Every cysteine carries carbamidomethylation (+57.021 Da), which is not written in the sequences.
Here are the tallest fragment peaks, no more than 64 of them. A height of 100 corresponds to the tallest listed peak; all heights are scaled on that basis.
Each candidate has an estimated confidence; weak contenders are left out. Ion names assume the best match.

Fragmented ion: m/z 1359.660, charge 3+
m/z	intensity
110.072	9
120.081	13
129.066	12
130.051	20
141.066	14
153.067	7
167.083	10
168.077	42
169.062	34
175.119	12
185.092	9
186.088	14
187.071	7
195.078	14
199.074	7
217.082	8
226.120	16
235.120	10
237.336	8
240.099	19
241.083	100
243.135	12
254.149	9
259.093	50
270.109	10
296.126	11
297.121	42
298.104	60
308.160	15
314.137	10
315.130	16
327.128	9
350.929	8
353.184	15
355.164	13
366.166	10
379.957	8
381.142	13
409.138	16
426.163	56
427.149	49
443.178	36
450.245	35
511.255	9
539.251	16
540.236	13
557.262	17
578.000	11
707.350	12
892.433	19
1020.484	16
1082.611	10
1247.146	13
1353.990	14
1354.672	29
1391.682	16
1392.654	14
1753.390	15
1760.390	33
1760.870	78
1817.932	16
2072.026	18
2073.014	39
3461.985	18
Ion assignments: {"175.119": "y1 +R", "450.245": "y4 +AGF", "707.350": "y6 +QE", "892.433": "y8 +GQ", "1020.484": "y9 +Q", "1391.682": "y12 +LEE", "2073.014": "y18", "1247.146": "y22++", "1354.672": "y24++ +SQ", "1760.870": "y31++", "186.088": "b2 +QG", "315.130": "b3 +E", "557.262": "b5 +EL", "168.077": "b2-H2O", "169.062": "b2-NH3", "297.121": "b3-H2O", "298.104": "b3-NH3", "426.163": "b4-H2O", "427.149": "b4-NH3", "539.251": "b5-H2O", "540.236": "b5-NH3", "1353.990": "precursor-NH3+++", "129.066": "int. AG", "167.083": "int. PS-H2O", "185.092": "int. PS", "187.071": "int. GE", "199.074": "int. SE-H2O", "217.082": "int. SE", "226.120": "int. PQ", "235.120": "int. HP", "241.083": "int. EE-H2O", "243.135": "int. EL", "259.093": "int. EE", "296.126": "int. PSE-H2O", "314.137": "int. PSE", "355.164": "int. PQE", "443.178": "int. PSEE", "110.072": "Imm-H", "120.081": "Imm-F"}
Rank 1: QGEELPSEELQESQGLLHPQEVQ[Deamidated]VLEEQGQQEAGFR (uncertain); or QGEELPSEELQESQGLLHPQ[Deamidated]EVQVLEEQGQQEAGFR (uncertain)

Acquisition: Organism of origin: Homo sapiens. enzyme=trypsin. Spectra were acquired by HCD fragmentation.